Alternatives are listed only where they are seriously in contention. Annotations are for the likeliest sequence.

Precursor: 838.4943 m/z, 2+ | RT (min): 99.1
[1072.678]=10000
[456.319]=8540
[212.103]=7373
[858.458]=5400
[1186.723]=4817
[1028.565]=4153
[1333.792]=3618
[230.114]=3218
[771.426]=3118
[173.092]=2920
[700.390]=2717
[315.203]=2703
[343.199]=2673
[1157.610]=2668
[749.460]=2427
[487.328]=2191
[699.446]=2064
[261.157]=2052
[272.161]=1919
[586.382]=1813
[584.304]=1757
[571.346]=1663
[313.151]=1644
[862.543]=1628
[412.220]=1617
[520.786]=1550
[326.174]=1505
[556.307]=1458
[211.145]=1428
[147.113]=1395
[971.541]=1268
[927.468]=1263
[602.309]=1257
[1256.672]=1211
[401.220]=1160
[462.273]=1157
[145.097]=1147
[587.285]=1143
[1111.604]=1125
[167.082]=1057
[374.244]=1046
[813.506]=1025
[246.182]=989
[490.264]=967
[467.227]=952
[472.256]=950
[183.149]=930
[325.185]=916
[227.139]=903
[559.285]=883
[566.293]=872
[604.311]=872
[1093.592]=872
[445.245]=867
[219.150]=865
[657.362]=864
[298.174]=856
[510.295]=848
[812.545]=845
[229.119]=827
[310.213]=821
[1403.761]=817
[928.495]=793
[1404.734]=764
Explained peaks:
147.113  y(1)
261.157  y(2)
374.244  y(3)
487.328  y(4)
749.460  y(6)
862.543  y(7)
1072.678  y(9)
1186.723  y(10)
1333.792  y(11)
230.114  b(3)
343.199  b(4)
490.264  b(5)
604.311  b(6)
212.103  b(3)-H2O
325.185  b(4)-H2O
472.256  b(5)-H2O
587.285  b(6)-NH3
315.203  a(4)
462.273  a(5)
272.161  internal SAL
699.446  internal PIIYVL
Peptide call: ASALFNPIIYVLLNK, 99%
Modified residues: none | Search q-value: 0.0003 | Protein match: Green-sensitive opsin-2 (opn1mw2, Q8AYM8) | Protein positions: 297-311 | Precursor neutral mass: 1674.974 Da | Residues whose order the peaks leave open: A1-A3, P7-I8, Y10-V11

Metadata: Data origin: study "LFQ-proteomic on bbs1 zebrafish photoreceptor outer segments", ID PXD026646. The sample under study is from Danio rerio. Digestion was done with trypsin. Which instrument and fragmentation? Q Exactive HF and HCD.